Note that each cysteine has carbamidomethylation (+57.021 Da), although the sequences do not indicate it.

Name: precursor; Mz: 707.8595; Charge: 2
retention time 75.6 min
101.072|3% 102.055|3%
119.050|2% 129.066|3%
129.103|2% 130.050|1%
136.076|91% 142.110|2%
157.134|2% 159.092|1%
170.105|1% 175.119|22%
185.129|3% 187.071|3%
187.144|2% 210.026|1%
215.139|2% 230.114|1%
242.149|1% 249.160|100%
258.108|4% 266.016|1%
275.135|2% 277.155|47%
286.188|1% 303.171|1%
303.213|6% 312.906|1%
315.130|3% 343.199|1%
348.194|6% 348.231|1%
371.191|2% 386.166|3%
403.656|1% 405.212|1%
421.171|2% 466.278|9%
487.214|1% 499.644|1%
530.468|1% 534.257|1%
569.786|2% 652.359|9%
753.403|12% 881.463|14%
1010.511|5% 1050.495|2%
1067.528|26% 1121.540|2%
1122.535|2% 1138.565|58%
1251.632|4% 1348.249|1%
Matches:
#1 YLAGEQTWYKR	confident, 99%
Mods: none | Chemical formula: C66H95N17O18 | Mass error: +0.2 ppm | Intensity explained: 93% | Bond coverage: 9 of 10 | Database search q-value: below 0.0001 | From protein: Uncharacterized protein (LtaPh_1513400, A0A640KIL4) | Residues: 189-199 | Observed mass: 1413.704 Da | Order not fixed by the main ion series: Y1-L2
Annotated peaks: 101.072 -> immonium Q; 102.055 -> immonium E; 129.066 -> internal AG; 136.076 -> immonium Y; 157.134 -> internal LA-28; 159.092 -> immonium W; 175.119 -> y_1; 185.129 -> internal LA; 187.071 -> internal GE; 230.114 -> internal QT; 242.149 -> internal LAG; 249.160 -> a_2; 258.108 -> internal EQ; 277.155 -> b_2; 286.188 -> y_2-17; 303.213 -> y_2; 315.130 -> internal GEQ; 348.194 -> b_3; 371.191 -> internal LAGE; 386.166 -> internal AGEQ; 405.212 -> b_4; 466.278 -> y_3; 534.257 -> b_5; 569.786 -> y_9^2+; 652.359 -> y_4; 753.403 -> y_5; 881.463 -> y_6; 1010.511 -> y_7; 1050.495 -> y_8-17; 1067.528 -> y_8; 1121.540 -> y_9-17; 1122.535 -> y_9-17 isotope; 1138.565 -> y_9

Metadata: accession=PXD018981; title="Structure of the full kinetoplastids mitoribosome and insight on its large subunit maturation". The study covers Leishmania tarentolae and Trypanosoma cruzi cruzi. The proteins underwent trypsin digestion. Tandem mass spectra were obtained on Q Exactive.